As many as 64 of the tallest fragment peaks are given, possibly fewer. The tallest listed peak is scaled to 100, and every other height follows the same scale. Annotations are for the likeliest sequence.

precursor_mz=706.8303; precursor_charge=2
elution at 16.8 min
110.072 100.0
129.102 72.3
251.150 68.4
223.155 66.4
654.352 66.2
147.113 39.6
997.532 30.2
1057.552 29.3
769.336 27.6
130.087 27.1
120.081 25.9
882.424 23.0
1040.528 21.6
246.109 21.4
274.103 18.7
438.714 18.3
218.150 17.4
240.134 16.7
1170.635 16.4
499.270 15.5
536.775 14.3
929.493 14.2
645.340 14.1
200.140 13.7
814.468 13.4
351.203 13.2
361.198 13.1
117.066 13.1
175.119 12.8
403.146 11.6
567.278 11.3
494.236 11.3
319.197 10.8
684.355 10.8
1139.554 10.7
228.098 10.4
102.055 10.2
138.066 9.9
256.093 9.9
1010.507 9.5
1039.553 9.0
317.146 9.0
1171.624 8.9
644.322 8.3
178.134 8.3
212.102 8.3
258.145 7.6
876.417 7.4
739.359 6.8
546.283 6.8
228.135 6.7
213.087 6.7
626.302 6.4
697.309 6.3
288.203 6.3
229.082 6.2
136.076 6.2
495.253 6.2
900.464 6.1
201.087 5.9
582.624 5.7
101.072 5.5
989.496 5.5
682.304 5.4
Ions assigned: 147.113 (y1), 351.203 (y3), 567.278 (y5), 682.304 (y6), 769.336 (y7), 882.424 (y8), 1010.507 (y9), 1139.554 (y10), 274.103 (b2), 403.146 (b3), 644.322 (b5), 129.102 (y1-H2O), 130.087 (y1-NH3), 256.093 (b2-H2O), 117.066 (a1), 246.109 (a2), 102.055 (immonium E), 120.081 (immonium F)
Peptide call: [Carbamidomethyl]-SEEKISDSEGFK (confidence 60%); SE[Carbamidomethyl]EKISDSEGFK (confidence 10%)
Too few site-determining ions to place the modification firmly.
Observed mass: 1411.646 Da

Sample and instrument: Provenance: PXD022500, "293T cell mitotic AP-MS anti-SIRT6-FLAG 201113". Sample species: Homo sapiens. The study asks how SIRT6 and the anaphase-promoting complex (APC/C) regulate each other during mitosis. HEK293T cells stably expressing FLAG-tagged SIRT6 or an empty vector were arrested in mitosis with paclitaxel, and anti-FLAG immunoprecipitates were analysed by affinity purification mass spectrometry to find SIRT6 interaction partners. Conditions of this sample: strain: HEK293T; material: cells; treatment: paclitaxel (mitotic arrest); time: mitosis; medium: DMEM with 10% fetal bovine serum; extract: anti-FLAG immunoprecipitation, in-gel digest. Cleaved with trypsin. Mass spectrometer: Q Exactive HF. Fragmentation method: HCD.